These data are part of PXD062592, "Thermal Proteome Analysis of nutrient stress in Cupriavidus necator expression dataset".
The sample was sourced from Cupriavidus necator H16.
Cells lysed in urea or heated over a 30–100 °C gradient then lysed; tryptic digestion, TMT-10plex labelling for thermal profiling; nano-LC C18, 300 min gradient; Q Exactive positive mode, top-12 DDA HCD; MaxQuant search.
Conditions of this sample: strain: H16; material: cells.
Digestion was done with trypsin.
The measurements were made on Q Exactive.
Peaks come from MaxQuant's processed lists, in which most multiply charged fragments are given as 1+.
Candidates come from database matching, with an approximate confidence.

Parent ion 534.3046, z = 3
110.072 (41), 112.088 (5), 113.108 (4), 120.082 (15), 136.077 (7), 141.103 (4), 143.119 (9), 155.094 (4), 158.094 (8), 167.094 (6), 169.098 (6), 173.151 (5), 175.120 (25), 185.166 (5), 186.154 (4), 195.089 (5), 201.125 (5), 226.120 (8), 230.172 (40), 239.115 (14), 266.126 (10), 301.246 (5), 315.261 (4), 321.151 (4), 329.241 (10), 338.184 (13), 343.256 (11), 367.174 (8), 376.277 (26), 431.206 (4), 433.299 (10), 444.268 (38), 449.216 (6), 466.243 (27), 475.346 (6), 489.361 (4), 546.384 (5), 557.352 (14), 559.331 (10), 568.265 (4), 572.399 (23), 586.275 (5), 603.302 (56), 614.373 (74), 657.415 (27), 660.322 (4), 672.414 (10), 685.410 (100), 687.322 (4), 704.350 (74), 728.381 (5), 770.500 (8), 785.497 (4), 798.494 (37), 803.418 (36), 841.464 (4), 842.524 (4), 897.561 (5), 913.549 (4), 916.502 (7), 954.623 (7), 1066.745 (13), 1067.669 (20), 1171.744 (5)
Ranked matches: {"[+229.1629]-VDLGALVTHQYR": "99%"}
Formula: C69[13C]4H118N19[15N]O20 | Share of listed intensity explained: 74% | Bond coverage: 11 of 11 | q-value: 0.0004 | Organism: Cupriavidus necator | Order not shown by the fragments: none
Interpreted peaks: 110.072 is immonium H, 112.088 is immonium R-NH3, 136.077 is immonium Y, 158.094 is y1-NH3+, 175.120 is y1+, 201.125 is internal VT, 230.172 is whole tag, 239.115 is internal TH, 266.126 is internal HQ, 301.246 is a1+, 329.241 is b1+, 338.184 is y2+, 367.174 is internal THQ, 444.268 is b2+, 449.216 is y3-NH3+, 466.243 is y3+, 557.352 is b3+, 559.331 is b9-H2O++, 586.275 is y4-NH3+, 603.302 is y4+, 614.373 is b4+, 657.415 is a5+, 685.410 is b5+, 687.322 is y5-NH3+, 704.350 is y5+, 770.500 is a6+, 798.494 is b6+, 803.418 is y6+, 897.561 is b7+, 916.502 is y7+